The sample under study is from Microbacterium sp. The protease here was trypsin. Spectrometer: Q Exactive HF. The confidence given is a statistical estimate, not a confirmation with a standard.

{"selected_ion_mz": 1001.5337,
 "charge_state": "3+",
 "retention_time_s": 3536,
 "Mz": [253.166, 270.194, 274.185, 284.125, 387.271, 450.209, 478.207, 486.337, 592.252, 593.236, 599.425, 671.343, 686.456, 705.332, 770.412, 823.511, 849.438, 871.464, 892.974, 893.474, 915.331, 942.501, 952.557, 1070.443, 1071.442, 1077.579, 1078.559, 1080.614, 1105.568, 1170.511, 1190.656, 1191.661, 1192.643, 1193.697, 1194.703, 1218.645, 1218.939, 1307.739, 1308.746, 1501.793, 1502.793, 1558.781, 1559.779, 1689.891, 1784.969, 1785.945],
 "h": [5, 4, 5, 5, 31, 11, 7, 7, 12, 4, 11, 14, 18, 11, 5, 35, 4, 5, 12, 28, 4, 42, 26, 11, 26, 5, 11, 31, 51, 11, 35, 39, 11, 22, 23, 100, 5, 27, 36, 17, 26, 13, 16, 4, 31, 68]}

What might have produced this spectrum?
LRNGTEVTAYIPGEGHNLQEHSLVLVR
Estimated probability: 0.99
Alternatives: nothing close

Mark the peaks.
- y(2), 274.185
- y(3), 387.271
- y(4), 486.337
- y(5), 599.425
- y(6), 686.456
- y(7), 823.511
- y(8), 952.557
- y(9), 1080.614
- y(10), 1193.697
- y(11), 1307.739
- y(16)(2+), 892.974
- b(2), 270.194
- b(6), 671.343
- b(7), 770.412
- b(8), 871.464
- b(9), 942.501
- b(10), 1105.568
- b(11), 1218.645
- b(15), 1558.781
- b(2)-NH3, 253.166
- a(11), 1190.656
- prec(2+), 1501.793
- int. PGE, 284.125
- int. PGEGH, 478.207
- a(11) 13C, 1191.661
- y(10) 13C, 1194.703
- y(11) 13C, 1308.746
- b(15) 13C, 1559.779

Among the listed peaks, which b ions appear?
b2, b6, b7, b8, b9, b10, b11 and b15.